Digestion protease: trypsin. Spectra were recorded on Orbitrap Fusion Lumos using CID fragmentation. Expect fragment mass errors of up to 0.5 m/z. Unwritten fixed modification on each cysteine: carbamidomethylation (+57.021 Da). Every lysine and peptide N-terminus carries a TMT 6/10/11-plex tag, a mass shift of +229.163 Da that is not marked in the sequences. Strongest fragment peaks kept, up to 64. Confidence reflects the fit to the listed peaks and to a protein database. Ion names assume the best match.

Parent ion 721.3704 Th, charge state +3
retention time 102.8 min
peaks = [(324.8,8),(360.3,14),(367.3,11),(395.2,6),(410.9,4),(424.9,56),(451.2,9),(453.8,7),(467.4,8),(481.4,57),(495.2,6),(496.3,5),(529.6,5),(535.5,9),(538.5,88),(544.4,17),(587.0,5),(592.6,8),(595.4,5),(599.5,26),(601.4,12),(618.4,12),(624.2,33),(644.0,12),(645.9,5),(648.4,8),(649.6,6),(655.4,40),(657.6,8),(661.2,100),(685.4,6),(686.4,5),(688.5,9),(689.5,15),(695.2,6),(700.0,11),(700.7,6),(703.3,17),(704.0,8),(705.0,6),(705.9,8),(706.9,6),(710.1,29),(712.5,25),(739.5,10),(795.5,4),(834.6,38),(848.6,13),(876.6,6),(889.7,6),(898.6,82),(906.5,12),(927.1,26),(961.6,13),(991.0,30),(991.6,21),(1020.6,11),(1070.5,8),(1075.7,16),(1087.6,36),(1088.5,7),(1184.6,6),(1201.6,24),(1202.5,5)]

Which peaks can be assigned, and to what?
495.2 (y4) | 739.5 (y6) | 876.6 (y7) | 1087.6 (y9) | 544.4 (y9²⁺) | 1201.6 (y10) | 601.4 (y10²⁺) | 535.5 (b3) | 648.4 (b4) | 324.8 (b4²⁺) | 360.3 (b5²⁺) | 848.6 (b6) | 424.9 (b6²⁺) | 961.6 (b7) | 481.4 (b7²⁺) | 1075.7 (b8) | 538.5 (b8²⁺) | 587.0 (b9²⁺) | 644.0 (b10²⁺) | 712.5 (b11²⁺) | 834.6 (b13²⁺) | 927.1 (b15²⁺) | 991.0 (b16²⁺) | 661.2 (b16³⁺) | 1070.5 (y9-NH3) | 1184.6 (y10-NH3) | 529.6 (b8-H2O²⁺) | 367.3 (b1 or y3) | 898.6 (y16²⁺ or b14²⁺) | 1088.5 (y9 isotope) | 1202.5 (y10 isotope)

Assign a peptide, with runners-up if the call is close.
HPALAEINPNHPFQGQY (prob. 0.99)

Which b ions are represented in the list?
b3, b4, b5, b6, b7, b8, b9, b10, b11, b13, b15 and b16.

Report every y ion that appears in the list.
y4, y6, y7, y9 and y10.